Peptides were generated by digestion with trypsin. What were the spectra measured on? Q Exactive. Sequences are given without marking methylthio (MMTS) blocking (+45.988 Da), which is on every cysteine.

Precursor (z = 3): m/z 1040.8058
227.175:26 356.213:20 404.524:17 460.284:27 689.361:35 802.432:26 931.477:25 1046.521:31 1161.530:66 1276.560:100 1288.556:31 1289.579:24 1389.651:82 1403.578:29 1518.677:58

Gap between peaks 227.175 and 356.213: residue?
A difference of 129.038 is observed; it matches glutamate (E), residue mass 129.043.

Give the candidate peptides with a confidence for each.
{"LIESETNRDDDDKAELDDDELNDTLAR": "99%"}

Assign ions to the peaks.
227.175 -> b2+; 356.213 -> b3+; 460.284 -> y4+; 689.361 -> y6+; 802.432 -> y7+; 931.477 -> y8+; 1046.521 -> y9+; 1161.530 -> y10+; 1276.560 -> y11+; 1288.556 -> b11+; 1389.651 -> y12+; 1403.578 -> b12+; 1518.677 -> y13+

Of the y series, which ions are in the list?
y4, y6, y7, y8, y9, y10, y11, y12 and y13.

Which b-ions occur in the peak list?
b2, b3, b11 and b12.

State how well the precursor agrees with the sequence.
The calculated m/z is 1040.8078, so the error is -1.9 ppm.

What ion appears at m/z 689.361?
The signal at m/z 689.361 corresponds to y6+, namely the last 6 residues (NDTLAR), charge 1+.